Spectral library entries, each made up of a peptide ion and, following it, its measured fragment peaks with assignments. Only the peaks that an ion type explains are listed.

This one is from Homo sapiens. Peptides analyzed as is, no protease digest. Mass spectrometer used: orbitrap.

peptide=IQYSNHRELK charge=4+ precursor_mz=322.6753
<129.103, 56> y1-H2O
<130.087, 38> y1-NH3
<136.076, 100> imm(Y)
<147.113, 29> y1
<260.198, 10> y2
<390.212, 7> y6-NH3²⁺
<433.236, 7> y7-H2O²⁺
<545.344, 5> y4
<665.377, 4> y5-NH3
<682.403, 33> y5
<796.444, 22> y6
<866.450, 25> y7-NH3
<883.480, 51> y7
<1010.487, 5> b8-H2O
<1028.490, 8> b8
ID confidence: 99%

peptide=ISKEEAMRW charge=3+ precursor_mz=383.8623
<84.081, 18> imm(K-NH3)
<86.097, 100> imm(L/I)
<104.053, 3> imm(M)
<159.092, 9> imm(W)
<205.097, 3> y1
<327.167, 4> int SKE-H2O
<345.177, 6> int SKE
<361.197, 3> y2
<563.276, 12> y4
<692.317, 24> y5
<803.353, 7> y6-H2O
<821.359, 68> y6
<949.455, 12> y7
<1036.487, 56> y8
ID confidence: 99%

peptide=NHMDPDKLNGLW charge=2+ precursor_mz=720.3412
<159.092, 5> imm(W)
<205.097, 18> y1
<213.088, 3> int DP
<235.083, 21> b2-NH3
<252.109, 53> b2
<285.155, 6> int LNG
<366.124, 4> b3-NH3
<375.202, 4> y3
<383.149, 18> b3
<481.150, 7> b4-NH3
<498.177, 32> b4
<710.254, 6> b6
<838.349, 4> b7
<925.476, 4> y8-NH3
<942.504, 50> y8
<951.432, 8> b8
<1057.531, 26> y9
<1065.477, 3> b9
<1105.466, 12> b10-NH3
<1122.495, 5> b10
<1171.538, 4> y10-NH3
<1188.571, 48> y10
<1207.589, 35> a11
<1218.550, 29> b11-NH3
<1235.583, 39> b11
<1325.624, 16> y11
<1439.666, 100> precursor
ID confidence: 99%